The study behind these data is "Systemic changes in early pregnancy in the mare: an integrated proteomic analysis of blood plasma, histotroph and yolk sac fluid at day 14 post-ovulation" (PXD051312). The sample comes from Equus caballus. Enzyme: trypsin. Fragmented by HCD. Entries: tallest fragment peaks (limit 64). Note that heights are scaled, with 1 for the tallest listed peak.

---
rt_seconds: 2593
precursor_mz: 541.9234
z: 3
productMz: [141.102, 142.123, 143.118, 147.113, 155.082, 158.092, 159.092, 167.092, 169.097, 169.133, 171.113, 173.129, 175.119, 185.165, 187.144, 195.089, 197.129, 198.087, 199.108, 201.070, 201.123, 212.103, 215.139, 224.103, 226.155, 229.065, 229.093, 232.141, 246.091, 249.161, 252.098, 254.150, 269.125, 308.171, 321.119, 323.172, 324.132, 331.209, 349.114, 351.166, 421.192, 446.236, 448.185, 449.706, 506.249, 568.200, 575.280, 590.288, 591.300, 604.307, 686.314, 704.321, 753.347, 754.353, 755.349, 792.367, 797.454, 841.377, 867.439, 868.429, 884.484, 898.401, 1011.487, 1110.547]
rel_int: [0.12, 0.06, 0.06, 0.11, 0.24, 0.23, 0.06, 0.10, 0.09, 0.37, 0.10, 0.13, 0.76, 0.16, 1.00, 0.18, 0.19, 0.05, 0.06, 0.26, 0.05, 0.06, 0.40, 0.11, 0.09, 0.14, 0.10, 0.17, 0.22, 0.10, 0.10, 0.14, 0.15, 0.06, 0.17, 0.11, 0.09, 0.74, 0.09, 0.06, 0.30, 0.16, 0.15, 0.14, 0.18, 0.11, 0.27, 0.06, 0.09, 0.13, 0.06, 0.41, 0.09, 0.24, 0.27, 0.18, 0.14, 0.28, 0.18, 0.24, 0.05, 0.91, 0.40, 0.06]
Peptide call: MNNGPVLGHEEDVGR, probability 99%
Matched intensity: 58%
Precursor neutral mass: 1622.748 Da
Residues the ladder does not order: M1-N2, N3-G4
Fragment matches: internal LG-CO at 143.118, internal GP at 155.082, y1-NH3 at 158.092, internal GH-CO at 167.092, internal PV-CO at 169.133, internal LG at 171.113, y1 at 175.119, internal GH at 195.089, internal PV at 197.129, b2-NH3 at 229.065, internal NN at 229.093, y2 at 232.141, b2 at 246.091, internal GPV at 254.150, internal NGP at 269.125, internal LGH at 308.171, internal GHE at 324.132, y3 at 331.209, y7++ at 421.192, y4 at 446.236, y8++ at 449.706, y9++ at 506.249, y5 at 575.280, y11++ at 604.307, y6-H2O at 686.314, y6 at 704.321, y7 at 841.377, y8 at 898.401, y9 at 1011.487, y10 at 1110.547